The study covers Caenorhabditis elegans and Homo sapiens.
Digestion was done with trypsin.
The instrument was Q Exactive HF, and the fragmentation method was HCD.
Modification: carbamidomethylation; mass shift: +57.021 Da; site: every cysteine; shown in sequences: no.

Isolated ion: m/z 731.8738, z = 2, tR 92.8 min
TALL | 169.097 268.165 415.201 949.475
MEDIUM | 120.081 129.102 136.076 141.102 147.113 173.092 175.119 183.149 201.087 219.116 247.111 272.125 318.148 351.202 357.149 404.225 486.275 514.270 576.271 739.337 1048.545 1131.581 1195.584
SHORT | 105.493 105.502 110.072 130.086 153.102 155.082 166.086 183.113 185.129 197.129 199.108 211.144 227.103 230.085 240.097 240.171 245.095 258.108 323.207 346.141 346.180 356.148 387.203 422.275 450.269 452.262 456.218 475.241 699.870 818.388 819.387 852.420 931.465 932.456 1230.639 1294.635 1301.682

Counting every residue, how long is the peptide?
Residues: 13.

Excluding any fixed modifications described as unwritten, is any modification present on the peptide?
Yes, this peptide has oxidation on M4.

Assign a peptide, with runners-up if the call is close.
1. PAVM[+15.9949]VPIYGDQTR, 99%

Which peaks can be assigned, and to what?
175.12: y(1), 404.23: y(3), 576.27: y(5), 739.34: y(6), 852.42: y(7), 949.48: y(8), 475.24: y(8)²⁺, 1048.55: y(9), 1195.58: y(10), 1294.64: y(11), 169.10: b(2), 268.17: b(3), 415.20: b(4), 514.27: b(5), 387.20: y(3)-NH3, 931.47: y(8)-H2O, 932.46: y(8)-NH3, 1131.58: y(10)-CH4SO, 1301.68: y(12)-CH4SO, 351.20: b(4)-CH4SO, 450.27: b(5)-CH4SO, 141.10: a(2), 240.17: a(3), 486.28: a(5), 699.87: prec-CH4SO²⁺, 183.15: PI-CO internal, 197.13: VP internal, 211.14: PI internal, 219.12: VM[+15.9949]-CO internal, 247.11: VM[+15.9949] internal, 318.15: AVM[+15.9949] internal, 346.18: VM[+15.9949]V internal, 136.08: Imm-Y